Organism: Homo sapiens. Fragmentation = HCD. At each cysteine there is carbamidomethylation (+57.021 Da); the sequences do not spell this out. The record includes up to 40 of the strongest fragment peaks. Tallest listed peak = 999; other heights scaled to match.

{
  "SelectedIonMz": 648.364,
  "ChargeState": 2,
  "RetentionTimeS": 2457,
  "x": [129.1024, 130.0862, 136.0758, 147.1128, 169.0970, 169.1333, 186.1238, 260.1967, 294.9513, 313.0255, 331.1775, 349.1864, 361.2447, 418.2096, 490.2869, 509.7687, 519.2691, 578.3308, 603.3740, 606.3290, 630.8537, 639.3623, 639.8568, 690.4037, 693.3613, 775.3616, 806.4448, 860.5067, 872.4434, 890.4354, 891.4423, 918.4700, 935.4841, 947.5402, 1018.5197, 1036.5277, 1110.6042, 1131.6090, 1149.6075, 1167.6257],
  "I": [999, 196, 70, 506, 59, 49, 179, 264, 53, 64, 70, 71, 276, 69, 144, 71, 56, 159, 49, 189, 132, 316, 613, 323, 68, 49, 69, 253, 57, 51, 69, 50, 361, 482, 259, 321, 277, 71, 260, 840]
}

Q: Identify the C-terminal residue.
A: K = lysine.

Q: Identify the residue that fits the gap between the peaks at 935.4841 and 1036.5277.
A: Gap 101.0436: threonine (T), residue mass 101.0477.

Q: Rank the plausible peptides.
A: KGYSGISLETLK
Confidence in the match: 99%
Alternative assignments: n/a

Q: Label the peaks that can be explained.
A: 129.10 y1-H2O, 1167.63 y11, 639.86 parent-NH3^2+, 147.11 y1, 947.54 y9, 935.48 b9, 690.40 y6, 1036.53 b10, 639.36 parent-H2O^2+, 1110.60 y10, 361.24 y3, 260.20 y2, 1149.61 b11, 1018.52 b10-H2O, 860.51 y8, 130.09 y1-NH3, 606.33 b6, 186.12 b2, 578.33 a6, 490.29 y4, 349.19 b3, 1131.61 b11-H2O, 509.77 b10-H2O^2+, 331.18 b3-H2O, 136.08 imm. Y, 806.44 b8, 418.21 b4-H2O, 693.36 b7, 169.10 b2-NH3, 603.37 y5

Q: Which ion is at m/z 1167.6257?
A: The signal at m/z 1167.6257 is annotated y11: the last 11 residues (GYSGISLETLK), charge 1+.

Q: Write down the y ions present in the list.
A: y1, y2, y3, y4, y5, y6, y8, y9, y10 and y11.

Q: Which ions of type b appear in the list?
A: b2, b3, b6, b7, b8, b9, b10 and b11.